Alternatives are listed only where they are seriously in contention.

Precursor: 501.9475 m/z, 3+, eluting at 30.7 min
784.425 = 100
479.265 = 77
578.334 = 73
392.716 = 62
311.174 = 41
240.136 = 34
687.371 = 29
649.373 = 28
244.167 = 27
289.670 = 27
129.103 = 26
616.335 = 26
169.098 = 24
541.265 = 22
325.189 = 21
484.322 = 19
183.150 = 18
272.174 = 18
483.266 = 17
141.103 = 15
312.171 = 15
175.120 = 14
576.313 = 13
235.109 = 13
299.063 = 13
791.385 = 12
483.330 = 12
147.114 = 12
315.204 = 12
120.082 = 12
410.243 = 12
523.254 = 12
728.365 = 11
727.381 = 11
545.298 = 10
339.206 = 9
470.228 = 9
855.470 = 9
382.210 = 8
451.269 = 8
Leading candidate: PAAAPAVAAPAATEAPK, 99%
Chemical formula: C67H110N18O21
Mass error: +7.6 ppm
Matched intensity: 71%
From protein: Spliceosome associated factor 3, U4/U6 recycling protein (SART3, Q15020)
Organism: Homo sapiens
Measured neutral mass: 1502.821 Da
Residues whose order the peaks leave open: P1-A2, P5-A6, T13-E14
Ions assigned: 129.103 [y1-H2O], 141.103 [a2], 147.114 [y1], 169.098 [b2], 240.136 [b3], 244.167 [y2], 311.174 [b4], 315.204 [y3], 339.206 [int. APAV], 392.716 [y8++], 410.243 [int. PAVAA], 451.269 [a6], 470.228 [int. PAATE], 479.265 [b6], 541.265 [int. PAATEA], 545.298 [y5], 578.334 [b7], 616.335 [y6], 649.373 [b8], 687.371 [y7], 784.425 [y8], 855.470 [y9]

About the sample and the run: The sample analysed here came from Homo sapiens. MS2 fragmentation method: HCD.